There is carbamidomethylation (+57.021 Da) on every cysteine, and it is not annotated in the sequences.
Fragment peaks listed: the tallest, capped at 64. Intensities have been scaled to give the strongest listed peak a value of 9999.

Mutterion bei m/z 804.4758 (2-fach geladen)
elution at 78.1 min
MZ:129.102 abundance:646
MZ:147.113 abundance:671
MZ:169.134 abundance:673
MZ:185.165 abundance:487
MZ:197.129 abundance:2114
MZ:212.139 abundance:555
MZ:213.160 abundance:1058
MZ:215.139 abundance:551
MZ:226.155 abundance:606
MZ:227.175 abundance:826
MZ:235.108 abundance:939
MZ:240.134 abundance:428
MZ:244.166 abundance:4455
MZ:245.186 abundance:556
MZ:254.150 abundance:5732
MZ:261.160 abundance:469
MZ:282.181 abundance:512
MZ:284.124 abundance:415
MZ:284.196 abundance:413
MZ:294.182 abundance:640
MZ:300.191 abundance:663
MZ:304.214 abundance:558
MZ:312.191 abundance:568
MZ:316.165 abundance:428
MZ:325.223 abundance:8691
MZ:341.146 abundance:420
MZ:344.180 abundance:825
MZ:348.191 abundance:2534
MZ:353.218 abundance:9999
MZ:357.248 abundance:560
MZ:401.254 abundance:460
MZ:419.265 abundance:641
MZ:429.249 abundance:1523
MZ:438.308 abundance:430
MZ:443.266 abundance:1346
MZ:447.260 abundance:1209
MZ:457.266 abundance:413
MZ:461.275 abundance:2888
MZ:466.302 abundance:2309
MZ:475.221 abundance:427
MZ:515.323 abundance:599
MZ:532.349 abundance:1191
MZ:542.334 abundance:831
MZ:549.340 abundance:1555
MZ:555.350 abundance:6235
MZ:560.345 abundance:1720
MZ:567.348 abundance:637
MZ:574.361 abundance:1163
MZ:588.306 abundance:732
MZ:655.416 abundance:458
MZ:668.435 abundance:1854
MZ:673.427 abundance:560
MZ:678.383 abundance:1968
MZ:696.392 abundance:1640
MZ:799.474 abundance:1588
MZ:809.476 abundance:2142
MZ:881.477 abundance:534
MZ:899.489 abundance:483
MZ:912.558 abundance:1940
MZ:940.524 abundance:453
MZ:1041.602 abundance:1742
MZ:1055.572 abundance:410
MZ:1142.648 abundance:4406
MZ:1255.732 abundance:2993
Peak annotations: 147.113: y1+, 244.166: y2+, 357.248: y3+, 555.350: y5+, 668.435: y6+, 799.474: y7+, 912.558: y8+, 1041.602: y9+, 1142.648: y10+, 1255.732: y11+, 197.129: b2+, 254.150: b3+, 353.218: b4+, 466.302: b5+, 567.348: b6+, 696.392: b7+, 809.476: b8+, 940.524: b9+, 129.102: y1-H2O+, 549.340: b6-H2O+, 678.383: b7-H2O+, 169.134: a2+, 226.155: a3+, 325.223: a4+, 438.308: a5+, 185.165: internal VI-CO, 213.160: internal VI, 215.139: internal IT, 294.182: internal LPT-H2O, 312.191: internal LPT, 344.180: internal ITE, 457.266: internal ITEL, 475.221: internal TELM
Leading candidate: (+26)-IGGVITELMLPTLPK
How sure: 90%
Runners-up: nothing close
Mods: an acetaldehyde adduct on the N-terminus
Taxon: Synechocystis sp.
Neutral mass: 1606.937 Da

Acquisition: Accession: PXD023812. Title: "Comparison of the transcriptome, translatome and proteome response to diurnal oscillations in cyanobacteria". The specimen is from Synechocystis sp. PCC 6803 substr. GT-I. Digestion of the proteins employed trypsin. The measurements used Q Exactive HF as the mass spectrometer and HCD for fragmentation.